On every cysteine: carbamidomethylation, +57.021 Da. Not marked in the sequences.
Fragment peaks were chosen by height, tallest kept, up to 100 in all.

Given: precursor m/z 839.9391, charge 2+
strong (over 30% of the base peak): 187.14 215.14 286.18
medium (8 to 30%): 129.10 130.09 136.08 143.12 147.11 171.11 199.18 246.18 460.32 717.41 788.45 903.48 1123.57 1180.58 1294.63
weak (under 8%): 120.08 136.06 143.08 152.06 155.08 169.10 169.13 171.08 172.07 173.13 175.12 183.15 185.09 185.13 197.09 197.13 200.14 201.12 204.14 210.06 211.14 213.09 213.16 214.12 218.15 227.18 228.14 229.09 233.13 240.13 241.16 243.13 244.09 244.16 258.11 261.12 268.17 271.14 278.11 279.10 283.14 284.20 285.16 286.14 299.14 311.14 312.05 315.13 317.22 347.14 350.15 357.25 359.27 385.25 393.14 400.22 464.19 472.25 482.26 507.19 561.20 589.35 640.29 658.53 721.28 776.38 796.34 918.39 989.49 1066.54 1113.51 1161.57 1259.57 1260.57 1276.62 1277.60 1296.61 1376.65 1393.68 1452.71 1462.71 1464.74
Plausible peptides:
  TLAVNGGYDAQETLVK	0.99
Mods: none
Elemental formula: C73H119N19O26
Monoisotopic mass: 1677.8574 Da
Error: +3.7 ppm
Explained intensity: 75%
Bonds covered: 14 of 15
Order not shown by the fragments: T1-L2
Interpreted peaks: 147.11 -> y1 +K | 246.18 -> y2 +V | 359.27 -> y3 +L | 460.32 -> y4 +T | 589.35 -> y5 +E | 717.41 -> y6 +Q | 788.45 -> y7 +A | 903.48 -> y8 +D | 1066.54 -> y9 +Y | 1123.57 -> y10 +G | 1180.58 -> y11 +G | 1294.63 -> y12 +N | 1393.68 -> y13 +V | 1464.74 -> y14 +A | 215.14 -> b2 +TL | 286.18 -> b3 +A | 385.25 -> b4 +V | 776.38 -> b8 | 129.10 -> y1-H2O | 130.09 -> y1-NH3 | 1276.62 -> y12-H2O | 1277.60 -> y12-NH3 | 1376.65 -> y13-NH3 | 197.13 -> b2-H2O | 268.17 -> b3-H2O | 482.26 -> b5-NH3 | 187.14 -> a2 | 357.25 -> a4 | 143.12 -> internal AV-CO | 171.11 -> internal AV | 172.07 -> internal NG | 185.13 -> internal LA | 213.16 -> internal LV | 214.12 -> internal VN | 229.09 -> internal NGG | 258.11 -> internal QE | 271.14 -> internal VNG | 278.11 -> internal GGY | 279.10 -> internal YD | 284.20 -> internal LAV | 285.16 -> internal AVN | 315.13 -> internal DAQ | 393.14 -> internal GGYD | 136.08 -> imm Y

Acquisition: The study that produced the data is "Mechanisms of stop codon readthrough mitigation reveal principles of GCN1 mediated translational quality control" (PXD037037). Species listed for the study: Caenorhabditis elegans and Homo sapiens. Digestion protease: trypsin. MS instrument: Q Exactive HF | fragmentation: HCD.